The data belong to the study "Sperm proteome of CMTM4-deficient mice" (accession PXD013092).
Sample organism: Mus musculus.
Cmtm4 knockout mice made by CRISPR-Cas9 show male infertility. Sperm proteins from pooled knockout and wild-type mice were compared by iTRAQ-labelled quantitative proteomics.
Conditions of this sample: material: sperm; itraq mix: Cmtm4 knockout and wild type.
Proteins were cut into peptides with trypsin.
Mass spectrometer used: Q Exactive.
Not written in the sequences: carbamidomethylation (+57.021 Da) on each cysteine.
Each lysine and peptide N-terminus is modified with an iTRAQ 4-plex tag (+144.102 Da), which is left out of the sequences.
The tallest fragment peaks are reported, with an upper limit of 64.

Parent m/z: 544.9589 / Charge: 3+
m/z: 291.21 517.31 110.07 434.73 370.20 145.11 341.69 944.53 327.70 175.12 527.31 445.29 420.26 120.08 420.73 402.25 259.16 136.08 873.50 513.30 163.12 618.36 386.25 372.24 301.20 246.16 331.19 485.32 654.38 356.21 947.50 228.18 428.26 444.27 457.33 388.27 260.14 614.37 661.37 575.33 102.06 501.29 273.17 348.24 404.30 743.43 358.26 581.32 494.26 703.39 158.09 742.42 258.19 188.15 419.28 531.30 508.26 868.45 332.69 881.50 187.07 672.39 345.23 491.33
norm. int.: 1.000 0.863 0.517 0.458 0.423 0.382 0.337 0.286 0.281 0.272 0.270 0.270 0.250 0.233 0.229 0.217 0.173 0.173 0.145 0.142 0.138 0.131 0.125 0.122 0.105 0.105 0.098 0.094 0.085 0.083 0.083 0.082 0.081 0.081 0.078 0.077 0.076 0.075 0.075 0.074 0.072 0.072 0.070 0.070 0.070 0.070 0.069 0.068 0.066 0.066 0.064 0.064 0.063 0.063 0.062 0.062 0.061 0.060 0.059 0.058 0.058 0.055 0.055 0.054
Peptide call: WLTHGEFTPEK
Match probability: 99%
Elemental formula: C71[13C]6H113N17[15N]2O20
Calculated monoisotopic mass: 1631.8551 Da
Precursor mass error: -0.2 ppm
Share of listed intensity explained: 56%
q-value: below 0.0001
Protein match: A kinase (PRKA) anchor protein 14 (Akap14, Q3V0I7)
Order not shown by the fragments: T3-H4
Explained peaks: 102.06 -> immonium E, 110.07 -> immonium H, 120.08 -> immonium F, 145.11 -> cleaved tag, 187.07 -> internal GE, 259.16 -> y3++, 291.21 -> y1, 331.19 -> b1, 332.69 -> b4-H2O++, 341.69 -> b4++, 370.20 -> b5++, 402.25 -> y2-H2O, 420.26 -> y2, 434.73 -> b6++, 444.27 -> b2, 508.26 -> b7++, 517.31 -> y3, 527.31 -> b3-H2O, 618.36 -> y4, 868.45 -> b6